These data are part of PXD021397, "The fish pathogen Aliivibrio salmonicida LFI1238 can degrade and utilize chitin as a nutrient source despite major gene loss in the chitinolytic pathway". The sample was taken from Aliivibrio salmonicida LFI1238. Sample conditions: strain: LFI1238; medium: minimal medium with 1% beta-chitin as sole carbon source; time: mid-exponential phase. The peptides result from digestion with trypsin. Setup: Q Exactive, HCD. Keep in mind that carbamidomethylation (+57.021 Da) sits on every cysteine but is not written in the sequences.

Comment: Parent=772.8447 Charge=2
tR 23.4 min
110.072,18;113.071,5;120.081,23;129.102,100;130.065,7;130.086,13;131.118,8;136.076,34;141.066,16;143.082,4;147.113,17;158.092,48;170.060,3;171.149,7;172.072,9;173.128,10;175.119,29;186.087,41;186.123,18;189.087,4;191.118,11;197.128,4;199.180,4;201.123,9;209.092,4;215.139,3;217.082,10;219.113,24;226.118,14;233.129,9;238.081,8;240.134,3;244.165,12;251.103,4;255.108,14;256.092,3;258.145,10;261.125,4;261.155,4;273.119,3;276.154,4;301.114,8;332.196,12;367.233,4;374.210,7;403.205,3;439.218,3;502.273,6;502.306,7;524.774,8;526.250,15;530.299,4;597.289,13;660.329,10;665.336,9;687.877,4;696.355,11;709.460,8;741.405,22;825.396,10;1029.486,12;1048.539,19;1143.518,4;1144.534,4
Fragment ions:
| m/z | ion |
|---|---|
| 147.11 | y1 +K |
| 276.15 | y2 +E |
| 439.22 | y3 +Y |
| 526.25 | y4 +S |
| 597.29 | y5 +A |
| 696.36 | y6 +V |
| 825.40 | y7 +E |
| 1029.49 | y9 +GF |
| 186.09 | b2 +NA |
| 273.12 | b3 +S |
| 129.10 | y1-18 |
| 130.09 | y1-17 |
| 258.15 | y2-18 |
| 255.11 | b3-18 |
| 256.09 | b3-17 |
| 158.09 | a2 |
| 301.11 | int(ENG) |
| 120.08 | immonium F |
| 136.08 | immonium Y |
What it could be:
1. NASENGFEVASYEK - 0.99
Modified residues: none | Calculated monoisotopic mass: 1543.6791 Da | Precursor error: -2.7 ppm | Bond coverage: 10 of 13 | From protein: Ketol-acid reductoisomerase (NADP(+)) (ilvC, B6EP33) | Residues: 81-94 | Protein's organism: Aliivibrio salmonicida | Order not shown by the fragments: N1-A2, E4-N5, G6-F7